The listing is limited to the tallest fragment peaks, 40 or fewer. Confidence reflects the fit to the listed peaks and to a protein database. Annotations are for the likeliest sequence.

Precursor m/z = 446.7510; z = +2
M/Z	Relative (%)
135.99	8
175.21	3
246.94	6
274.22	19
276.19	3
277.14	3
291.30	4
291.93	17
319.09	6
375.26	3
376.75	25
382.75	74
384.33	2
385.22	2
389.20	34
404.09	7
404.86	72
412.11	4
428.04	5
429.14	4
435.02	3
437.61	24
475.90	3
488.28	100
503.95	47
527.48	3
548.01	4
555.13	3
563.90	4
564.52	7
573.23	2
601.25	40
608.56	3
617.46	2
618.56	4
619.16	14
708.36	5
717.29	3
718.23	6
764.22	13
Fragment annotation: 135.99 [imm Y]; 274.22 [y2]; 291.93 [b3]; 382.75 [y6++]; 389.20 [y3]; 404.86 [b4]; 437.61 [precursor-H2O++]; 488.28 [y4]; 503.95 [b5]; 601.25 [y5]; 619.16 [b6]; 718.23 [b7]; 764.22 [y6]
Top candidate: GAYIVDVR, 99%
Elemental formula: C40H65N11O12; Calculated monoisotopic mass: 891.4814 Da; Explained intensity: 79%; From protein: NADPH-dependent 2,4-dienoyl-CoA reductase/sulfur reductase-like enzyme (C8U37_10848, A0A2T5IKY5); Species: Trichococcus patagoniensis

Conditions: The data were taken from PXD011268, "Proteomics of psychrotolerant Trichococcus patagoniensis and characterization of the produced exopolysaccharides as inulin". This one is from Trichococcus patagoniensis. Experimental condition: strain: DSM 18806T; material: cells; treatment: growth at 0 °C; extract: French press lysate, in-gel tryptic digest; fraction: gel slice b. Proteolysis was carried out with trypsin. Instrument used: LTQ Orbitrap. Fragmentation used: CID. Fragment tolerance: 0.5 m/z.